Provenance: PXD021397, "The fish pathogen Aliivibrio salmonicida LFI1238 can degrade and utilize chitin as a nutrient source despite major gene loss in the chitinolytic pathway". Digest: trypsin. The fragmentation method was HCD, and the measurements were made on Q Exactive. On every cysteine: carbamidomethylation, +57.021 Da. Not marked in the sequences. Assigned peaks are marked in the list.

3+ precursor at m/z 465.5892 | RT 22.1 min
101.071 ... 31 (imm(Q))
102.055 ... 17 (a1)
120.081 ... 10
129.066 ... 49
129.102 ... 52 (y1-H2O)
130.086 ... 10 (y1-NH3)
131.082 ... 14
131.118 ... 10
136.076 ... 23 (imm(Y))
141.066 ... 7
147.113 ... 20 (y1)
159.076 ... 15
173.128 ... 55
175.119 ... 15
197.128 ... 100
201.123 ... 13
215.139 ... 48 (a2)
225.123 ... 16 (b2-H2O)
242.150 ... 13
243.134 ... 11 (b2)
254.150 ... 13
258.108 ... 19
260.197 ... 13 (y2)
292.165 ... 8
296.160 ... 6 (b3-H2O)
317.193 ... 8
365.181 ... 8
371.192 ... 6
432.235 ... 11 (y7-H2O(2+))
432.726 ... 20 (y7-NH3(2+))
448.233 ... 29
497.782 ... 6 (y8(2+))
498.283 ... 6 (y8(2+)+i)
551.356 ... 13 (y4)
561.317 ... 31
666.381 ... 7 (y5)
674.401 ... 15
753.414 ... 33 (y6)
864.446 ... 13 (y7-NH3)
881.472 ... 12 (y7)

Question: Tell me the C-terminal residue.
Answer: That is lysine (K).

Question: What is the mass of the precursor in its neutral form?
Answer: 1393.746 Da, found by subtracting 1.00728 from the m/z and multiplying the difference by 3.

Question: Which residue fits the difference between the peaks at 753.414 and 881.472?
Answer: A difference of 128.058 is observed; it matches glutamine (Q), residue mass 128.059.

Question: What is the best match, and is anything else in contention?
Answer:
#1 EIASLQSDYKLK (0.99)

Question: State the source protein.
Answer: Chaperone protein skp (VSAL_I2418, B6EK48), residues 97 to 108.